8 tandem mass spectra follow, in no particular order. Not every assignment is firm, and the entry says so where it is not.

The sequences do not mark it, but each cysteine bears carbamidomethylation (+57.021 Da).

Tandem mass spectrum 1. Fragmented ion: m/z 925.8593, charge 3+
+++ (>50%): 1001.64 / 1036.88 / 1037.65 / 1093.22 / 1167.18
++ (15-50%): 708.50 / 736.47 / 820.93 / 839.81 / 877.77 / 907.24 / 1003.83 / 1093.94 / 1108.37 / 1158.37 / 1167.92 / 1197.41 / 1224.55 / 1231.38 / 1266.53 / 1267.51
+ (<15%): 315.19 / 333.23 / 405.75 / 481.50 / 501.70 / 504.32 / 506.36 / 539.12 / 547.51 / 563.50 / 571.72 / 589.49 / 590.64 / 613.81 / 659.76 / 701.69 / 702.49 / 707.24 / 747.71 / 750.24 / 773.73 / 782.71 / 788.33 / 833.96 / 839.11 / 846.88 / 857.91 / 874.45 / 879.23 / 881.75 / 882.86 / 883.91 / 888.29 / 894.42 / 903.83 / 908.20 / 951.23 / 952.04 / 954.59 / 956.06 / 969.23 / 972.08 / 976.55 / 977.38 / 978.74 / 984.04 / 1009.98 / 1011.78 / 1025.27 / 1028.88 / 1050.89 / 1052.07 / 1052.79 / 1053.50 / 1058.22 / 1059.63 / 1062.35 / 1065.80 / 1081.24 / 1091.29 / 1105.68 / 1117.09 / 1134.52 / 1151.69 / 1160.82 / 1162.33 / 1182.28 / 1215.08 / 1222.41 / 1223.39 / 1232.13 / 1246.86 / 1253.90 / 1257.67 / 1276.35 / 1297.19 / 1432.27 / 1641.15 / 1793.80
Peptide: no confident match

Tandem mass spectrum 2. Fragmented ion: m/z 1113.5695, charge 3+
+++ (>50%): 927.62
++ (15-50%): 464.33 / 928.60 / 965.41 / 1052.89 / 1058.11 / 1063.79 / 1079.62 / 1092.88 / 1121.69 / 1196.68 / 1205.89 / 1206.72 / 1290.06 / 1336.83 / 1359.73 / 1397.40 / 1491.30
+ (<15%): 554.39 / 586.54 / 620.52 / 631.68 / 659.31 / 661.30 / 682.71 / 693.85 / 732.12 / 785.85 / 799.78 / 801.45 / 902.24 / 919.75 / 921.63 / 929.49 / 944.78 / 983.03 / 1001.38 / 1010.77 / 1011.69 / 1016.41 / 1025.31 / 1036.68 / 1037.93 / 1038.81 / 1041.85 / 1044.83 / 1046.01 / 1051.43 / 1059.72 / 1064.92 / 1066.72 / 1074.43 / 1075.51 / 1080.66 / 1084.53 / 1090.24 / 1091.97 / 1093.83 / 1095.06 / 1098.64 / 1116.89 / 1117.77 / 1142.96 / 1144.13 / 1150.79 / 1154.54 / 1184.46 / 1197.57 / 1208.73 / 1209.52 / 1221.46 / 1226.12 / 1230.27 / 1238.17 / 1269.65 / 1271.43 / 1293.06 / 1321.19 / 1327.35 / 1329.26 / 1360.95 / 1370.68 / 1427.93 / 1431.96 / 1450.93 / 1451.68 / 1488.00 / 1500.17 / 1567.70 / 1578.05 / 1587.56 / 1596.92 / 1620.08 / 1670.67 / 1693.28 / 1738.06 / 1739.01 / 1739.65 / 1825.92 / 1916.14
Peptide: not identified

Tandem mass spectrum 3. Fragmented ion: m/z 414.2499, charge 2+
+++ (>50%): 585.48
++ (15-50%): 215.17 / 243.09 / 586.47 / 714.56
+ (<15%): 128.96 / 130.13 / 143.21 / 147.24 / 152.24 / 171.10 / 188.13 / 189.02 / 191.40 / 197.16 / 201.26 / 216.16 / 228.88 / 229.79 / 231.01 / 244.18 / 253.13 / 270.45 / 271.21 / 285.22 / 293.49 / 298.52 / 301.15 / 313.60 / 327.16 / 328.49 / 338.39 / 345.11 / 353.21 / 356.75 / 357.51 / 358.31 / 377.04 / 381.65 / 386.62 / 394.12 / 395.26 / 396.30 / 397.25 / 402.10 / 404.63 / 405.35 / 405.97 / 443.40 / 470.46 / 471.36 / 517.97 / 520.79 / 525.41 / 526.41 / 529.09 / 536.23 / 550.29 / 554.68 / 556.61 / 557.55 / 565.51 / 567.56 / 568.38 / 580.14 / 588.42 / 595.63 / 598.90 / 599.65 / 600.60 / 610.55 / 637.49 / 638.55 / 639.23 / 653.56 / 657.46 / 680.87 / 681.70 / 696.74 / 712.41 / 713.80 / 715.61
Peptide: unidentified

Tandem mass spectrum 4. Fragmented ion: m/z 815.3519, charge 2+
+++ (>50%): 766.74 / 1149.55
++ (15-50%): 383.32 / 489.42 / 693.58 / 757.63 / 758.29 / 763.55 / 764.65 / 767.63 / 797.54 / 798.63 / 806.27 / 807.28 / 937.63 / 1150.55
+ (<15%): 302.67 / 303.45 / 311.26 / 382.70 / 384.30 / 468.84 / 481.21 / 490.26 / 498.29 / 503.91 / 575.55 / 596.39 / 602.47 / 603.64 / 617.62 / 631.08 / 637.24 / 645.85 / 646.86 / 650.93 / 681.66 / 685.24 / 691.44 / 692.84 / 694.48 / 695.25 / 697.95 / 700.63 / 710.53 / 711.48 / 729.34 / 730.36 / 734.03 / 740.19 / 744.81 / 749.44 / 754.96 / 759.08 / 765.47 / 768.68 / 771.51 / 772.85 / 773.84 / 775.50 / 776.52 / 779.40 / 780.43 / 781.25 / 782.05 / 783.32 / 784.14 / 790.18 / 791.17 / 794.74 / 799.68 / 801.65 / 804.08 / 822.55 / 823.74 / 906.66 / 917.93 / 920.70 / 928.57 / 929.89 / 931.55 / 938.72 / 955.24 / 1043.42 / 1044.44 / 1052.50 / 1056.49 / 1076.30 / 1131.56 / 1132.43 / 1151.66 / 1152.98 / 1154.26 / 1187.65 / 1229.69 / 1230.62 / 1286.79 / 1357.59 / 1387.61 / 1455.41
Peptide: LEGT[+79.9663]PDN[+0.9840]GYLWQR (confidence 0.99)
Matched peaks:
303.45 → y(2)
383.32 → b(4)-H3PO4
481.21 → b(4)
489.42 → y(3)
490.26 → y(3) 13C
575.55 → y(9)^2
602.47 → y(4)
603.64 → y(4) 13C
766.74 → p-H3PO4^2
780.43 → a(7)
807.28 → p-NH3^2
822.55 → y(6)
823.74 → y(6) 13C
937.63 → y(7)
938.72 → y(7) 13C
1131.56 → y(9)-H2O
1132.43 → y(9)-H2O 13C
1149.55 → y(9)
1150.55 → y(9) 13C
1229.69 → b(11)-H3PO4
1230.62 → b(11)-H3PO4 13C
1387.61 → y(11)

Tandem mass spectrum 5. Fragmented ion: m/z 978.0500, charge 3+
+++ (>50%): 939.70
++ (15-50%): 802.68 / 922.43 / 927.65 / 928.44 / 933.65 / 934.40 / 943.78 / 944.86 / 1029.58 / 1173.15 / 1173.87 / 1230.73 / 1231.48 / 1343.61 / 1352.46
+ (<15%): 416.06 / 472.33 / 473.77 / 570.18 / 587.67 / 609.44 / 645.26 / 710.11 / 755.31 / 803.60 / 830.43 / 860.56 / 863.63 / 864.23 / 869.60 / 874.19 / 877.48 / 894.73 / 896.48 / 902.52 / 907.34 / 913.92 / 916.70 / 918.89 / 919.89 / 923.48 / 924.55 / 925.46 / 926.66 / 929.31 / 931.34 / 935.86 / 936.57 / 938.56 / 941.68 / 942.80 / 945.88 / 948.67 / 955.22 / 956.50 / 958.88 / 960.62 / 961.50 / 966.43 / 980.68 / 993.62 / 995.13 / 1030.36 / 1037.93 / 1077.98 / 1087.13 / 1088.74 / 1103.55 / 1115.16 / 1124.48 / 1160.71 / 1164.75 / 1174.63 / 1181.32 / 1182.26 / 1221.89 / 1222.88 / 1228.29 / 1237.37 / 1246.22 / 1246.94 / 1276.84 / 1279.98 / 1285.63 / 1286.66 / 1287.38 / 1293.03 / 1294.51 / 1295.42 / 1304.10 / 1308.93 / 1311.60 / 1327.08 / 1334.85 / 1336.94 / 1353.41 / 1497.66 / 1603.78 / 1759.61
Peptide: NNNEN[+0.9840]GDDATS[+79.9663]DGEEDLDDLRVDEAK at M+1 (confidence 0.45); else NNN[+0.9840]EN[+0.9840]GDDATS[+79.9663]DGEEDLDDLRVDEAK (confidence 0.20); else NN[+0.9840]NEN[+0.9840]GDDATS[+79.9663]DGEEDLDDLRVDEAK (confidence 0.10); else N[+0.9840]NNEN[+0.9840]GDDATS[+79.9663]DGEEDLDDLRVDEAK (confidence 0.10)
Matched peaks (first sequence):
472.33 → b(4)
587.67 → y(10)^2 or b(5)
802.68 → y(14)^2
894.73 → y(16)-H3PO4^2
936.57 → b(17)^2
943.78 → y(16)^2
980.68 → y(18)-H3PO4^2
1029.58 → y(18)^2 or b(10)-NH3
1087.13 → y(19)^2
1124.48 → y(21)-H3PO4^2
1173.15 → y(21)^2
1173.87 → y(10)
1221.89 → y(22)-H2O^2
1230.73 → y(22)^2
1246.22 → y(23)-H3PO4^2
1308.93 → b(24)-H3PO4^2
1311.60 → b(12)-NH3
1352.46 → y(24)^2

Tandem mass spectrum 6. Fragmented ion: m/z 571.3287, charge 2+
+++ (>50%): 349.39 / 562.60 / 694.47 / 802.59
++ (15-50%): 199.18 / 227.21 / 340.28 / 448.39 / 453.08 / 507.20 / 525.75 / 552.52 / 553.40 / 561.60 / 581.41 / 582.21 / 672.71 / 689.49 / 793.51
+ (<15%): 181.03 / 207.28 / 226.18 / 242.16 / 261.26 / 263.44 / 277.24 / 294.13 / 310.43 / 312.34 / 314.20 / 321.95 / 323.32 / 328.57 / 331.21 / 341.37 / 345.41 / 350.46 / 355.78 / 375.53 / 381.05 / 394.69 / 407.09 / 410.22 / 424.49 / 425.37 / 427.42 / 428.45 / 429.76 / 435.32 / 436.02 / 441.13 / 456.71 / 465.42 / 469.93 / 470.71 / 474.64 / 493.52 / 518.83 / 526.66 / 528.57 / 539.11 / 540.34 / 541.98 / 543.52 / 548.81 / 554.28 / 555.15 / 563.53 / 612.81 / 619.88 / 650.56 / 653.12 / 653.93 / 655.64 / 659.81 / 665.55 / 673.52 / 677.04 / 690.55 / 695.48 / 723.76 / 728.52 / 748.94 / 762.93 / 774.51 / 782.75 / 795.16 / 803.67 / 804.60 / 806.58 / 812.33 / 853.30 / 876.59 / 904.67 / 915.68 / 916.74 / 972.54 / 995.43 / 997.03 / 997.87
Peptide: [+42.0106]-PSLIQ[+0.9840]AKVN[+0.9840]K (confidence 0.90)
Matched peaks:
199.18 → a(2)
227.21 → b(2)
312.34 → a(3)
340.28 → b(3)
425.37 → a(4)
435.32 → b(4)-H2O
562.60 → p-H2O^2
689.49 → y(6)
690.55 → y(6) 13C
802.59 → y(7)
803.67 → y(7) 13C
915.68 → y(8)
916.74 → y(8) 13C

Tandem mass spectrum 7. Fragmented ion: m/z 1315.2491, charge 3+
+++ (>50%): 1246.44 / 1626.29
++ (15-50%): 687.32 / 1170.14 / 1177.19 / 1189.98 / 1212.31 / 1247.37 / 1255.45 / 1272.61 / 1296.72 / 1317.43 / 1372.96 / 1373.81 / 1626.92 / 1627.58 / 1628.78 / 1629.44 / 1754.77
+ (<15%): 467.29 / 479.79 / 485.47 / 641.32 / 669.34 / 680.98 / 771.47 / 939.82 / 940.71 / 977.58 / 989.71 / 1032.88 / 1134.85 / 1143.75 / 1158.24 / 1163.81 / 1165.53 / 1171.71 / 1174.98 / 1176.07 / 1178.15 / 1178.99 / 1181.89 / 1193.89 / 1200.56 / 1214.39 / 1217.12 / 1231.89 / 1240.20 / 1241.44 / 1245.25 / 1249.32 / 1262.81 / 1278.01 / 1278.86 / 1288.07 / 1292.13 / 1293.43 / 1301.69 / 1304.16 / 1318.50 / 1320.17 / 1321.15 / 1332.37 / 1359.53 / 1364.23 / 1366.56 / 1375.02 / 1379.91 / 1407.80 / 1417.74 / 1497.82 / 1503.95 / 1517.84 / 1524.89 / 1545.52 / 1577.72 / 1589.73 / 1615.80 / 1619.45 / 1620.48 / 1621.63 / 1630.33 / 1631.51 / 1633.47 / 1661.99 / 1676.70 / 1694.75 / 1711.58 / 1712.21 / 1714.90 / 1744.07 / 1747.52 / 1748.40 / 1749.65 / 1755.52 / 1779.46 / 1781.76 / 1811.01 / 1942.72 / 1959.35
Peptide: no reliable match

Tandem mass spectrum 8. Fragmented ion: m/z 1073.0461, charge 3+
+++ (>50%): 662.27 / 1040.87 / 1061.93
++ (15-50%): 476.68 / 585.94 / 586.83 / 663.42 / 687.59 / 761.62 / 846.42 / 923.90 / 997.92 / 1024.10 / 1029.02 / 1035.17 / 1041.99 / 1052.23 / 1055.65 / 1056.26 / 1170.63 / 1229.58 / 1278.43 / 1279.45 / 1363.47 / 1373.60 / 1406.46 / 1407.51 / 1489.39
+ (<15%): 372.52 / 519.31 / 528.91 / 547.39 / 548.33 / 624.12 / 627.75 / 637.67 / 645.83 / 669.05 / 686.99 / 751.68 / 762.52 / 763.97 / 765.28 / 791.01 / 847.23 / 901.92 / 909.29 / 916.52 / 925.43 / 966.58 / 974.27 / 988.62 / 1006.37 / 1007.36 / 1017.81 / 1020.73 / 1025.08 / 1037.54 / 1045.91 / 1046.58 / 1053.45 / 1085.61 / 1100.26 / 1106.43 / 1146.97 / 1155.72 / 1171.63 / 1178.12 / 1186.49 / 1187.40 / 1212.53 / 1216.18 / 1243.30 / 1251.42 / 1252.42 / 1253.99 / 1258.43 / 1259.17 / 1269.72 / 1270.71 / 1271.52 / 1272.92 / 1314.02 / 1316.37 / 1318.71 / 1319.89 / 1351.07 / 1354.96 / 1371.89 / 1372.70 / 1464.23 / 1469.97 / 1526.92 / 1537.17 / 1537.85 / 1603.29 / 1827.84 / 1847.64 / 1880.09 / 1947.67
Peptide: VSNGDDEES[+79.9663]DDEDDDQTTDM[+15.9949]M[+15.9949]VDASNQK (confidence 0.75); else VS[+79.9663]NGDDEESDDEDDDQTTDM[+15.9949]M[+15.9949]VDASNQK (confidence 0.10); else none of these (confidence 0.15)
Matched peaks (first sequence):
547.39 → y(5)
585.94 → y(10)^2
662.27 → y(6)
663.42 → y(6) 13C
686.99 → y(12)^2 or b(12)^2
761.62 → y(7)
762.52 → y(7) 13C
846.42 → b(8)
847.23 → b(8) 13C
974.27 → b(17)^2
1040.87 → p-H3PO4^3
1055.65 → y(9)
1106.43 → b(20)-H3PO4^2
1155.72 → b(20)^2
1170.63 → y(10)
1171.63 → y(10) 13C
1186.49 → y(20)^2
1251.42 → y(21)^2
1269.72 → b(22)-H2O^2
1278.43 → b(22)^2
1371.89 → b(24)^2
1372.70 → y(12) or b(12)

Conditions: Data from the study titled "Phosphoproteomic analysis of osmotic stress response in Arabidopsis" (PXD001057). Origin (species): Arabidopsis thaliana. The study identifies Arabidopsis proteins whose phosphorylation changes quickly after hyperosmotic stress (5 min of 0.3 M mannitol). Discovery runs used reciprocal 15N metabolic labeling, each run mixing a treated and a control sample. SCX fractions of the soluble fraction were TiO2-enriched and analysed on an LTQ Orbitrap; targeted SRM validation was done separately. The data come from LTQ Orbitrap. Fragments were measured at unit resolution, so match them within 0.5 m/z.